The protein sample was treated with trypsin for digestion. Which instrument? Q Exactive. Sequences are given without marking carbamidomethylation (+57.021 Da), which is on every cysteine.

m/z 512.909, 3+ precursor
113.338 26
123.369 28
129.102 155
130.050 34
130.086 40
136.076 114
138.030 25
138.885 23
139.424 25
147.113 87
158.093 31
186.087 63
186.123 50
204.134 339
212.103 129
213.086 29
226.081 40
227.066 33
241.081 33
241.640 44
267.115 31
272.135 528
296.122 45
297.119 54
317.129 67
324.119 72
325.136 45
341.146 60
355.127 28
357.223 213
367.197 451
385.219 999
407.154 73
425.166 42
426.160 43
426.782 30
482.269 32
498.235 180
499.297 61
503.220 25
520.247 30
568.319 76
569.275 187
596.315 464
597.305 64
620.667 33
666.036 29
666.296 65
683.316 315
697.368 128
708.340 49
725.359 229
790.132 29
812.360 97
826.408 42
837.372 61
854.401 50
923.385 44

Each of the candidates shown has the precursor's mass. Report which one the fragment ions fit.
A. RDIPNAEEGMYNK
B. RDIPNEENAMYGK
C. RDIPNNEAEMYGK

Candidate B, RDIPNEENAMYGK. Matching the b and y ions to the spectrum gives 6 for A, 15 for B and 10 for C.

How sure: firm, 99%
Assignments:
  129.102 y_1-H2O
  130.086 y_1-NH3
  136.076 immonium Y
  147.113 y_1
  158.093 int NA-CO
  186.087 int NA
  186.123 y_2-H2O
  204.134 y_2
  212.103 int PN
  241.640 b_4++
  272.135 b_2
  317.129 int NAM
  341.146 int PNE
  357.223 a_3
  367.197 y_3
  385.219 b_3
  482.269 b_4
  498.235 y_4
  520.247 b_9++
  568.319 a_5
  569.275 y_5
  596.315 b_5
  666.296 y_6-NH3
  683.316 y_6
  697.368 a_6
  725.359 b_6
  812.360 y_7
  826.408 a_7
  837.372 b_7-NH3
  854.401 b_7
  923.385 y_8-H2O